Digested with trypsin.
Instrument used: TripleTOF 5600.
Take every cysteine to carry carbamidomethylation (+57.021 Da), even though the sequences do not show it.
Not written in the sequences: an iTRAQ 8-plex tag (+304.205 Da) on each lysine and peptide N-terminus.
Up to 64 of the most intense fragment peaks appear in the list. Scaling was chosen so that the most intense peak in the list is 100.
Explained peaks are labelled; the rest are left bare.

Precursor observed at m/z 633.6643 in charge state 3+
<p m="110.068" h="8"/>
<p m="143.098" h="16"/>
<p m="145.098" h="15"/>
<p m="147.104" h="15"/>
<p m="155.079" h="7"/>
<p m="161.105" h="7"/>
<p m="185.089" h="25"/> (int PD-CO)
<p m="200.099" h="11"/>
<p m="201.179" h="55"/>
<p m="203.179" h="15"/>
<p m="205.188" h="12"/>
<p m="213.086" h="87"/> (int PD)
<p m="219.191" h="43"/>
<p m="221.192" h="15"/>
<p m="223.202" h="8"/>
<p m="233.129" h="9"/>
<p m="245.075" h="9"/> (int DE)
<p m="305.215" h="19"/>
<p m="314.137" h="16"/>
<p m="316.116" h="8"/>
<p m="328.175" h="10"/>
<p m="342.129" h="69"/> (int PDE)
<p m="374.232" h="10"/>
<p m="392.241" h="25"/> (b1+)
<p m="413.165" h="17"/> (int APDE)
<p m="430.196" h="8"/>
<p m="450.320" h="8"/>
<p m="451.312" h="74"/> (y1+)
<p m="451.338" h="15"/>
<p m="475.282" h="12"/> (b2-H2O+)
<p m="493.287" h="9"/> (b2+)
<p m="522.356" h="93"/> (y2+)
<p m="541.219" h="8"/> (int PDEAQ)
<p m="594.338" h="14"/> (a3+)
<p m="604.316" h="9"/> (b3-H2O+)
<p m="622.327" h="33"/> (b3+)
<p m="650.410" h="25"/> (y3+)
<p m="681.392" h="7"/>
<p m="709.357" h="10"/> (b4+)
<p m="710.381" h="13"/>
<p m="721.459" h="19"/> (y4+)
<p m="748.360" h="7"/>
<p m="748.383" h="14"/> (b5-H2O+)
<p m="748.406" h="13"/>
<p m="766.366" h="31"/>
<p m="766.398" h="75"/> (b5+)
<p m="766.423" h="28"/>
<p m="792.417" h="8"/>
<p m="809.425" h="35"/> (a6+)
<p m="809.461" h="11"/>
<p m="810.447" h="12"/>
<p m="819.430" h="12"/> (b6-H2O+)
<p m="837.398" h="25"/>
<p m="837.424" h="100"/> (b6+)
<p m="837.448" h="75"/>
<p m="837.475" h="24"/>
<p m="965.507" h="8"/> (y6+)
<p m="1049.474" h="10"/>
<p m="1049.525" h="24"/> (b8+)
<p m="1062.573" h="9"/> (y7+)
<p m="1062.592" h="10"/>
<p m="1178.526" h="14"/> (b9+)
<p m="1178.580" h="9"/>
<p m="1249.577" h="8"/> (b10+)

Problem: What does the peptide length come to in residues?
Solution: The peptide has 13 residues.

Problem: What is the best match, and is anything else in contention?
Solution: STESGAPDEAQAK
Confidence: secure

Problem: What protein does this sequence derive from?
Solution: Lon protease homolog, mitochondrial (Ahy_A09g044853, A0A445BL05), residues 79 to 91.

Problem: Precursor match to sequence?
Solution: The theoretical m/z is 633.6687, which gives an error of -6.9 ppm.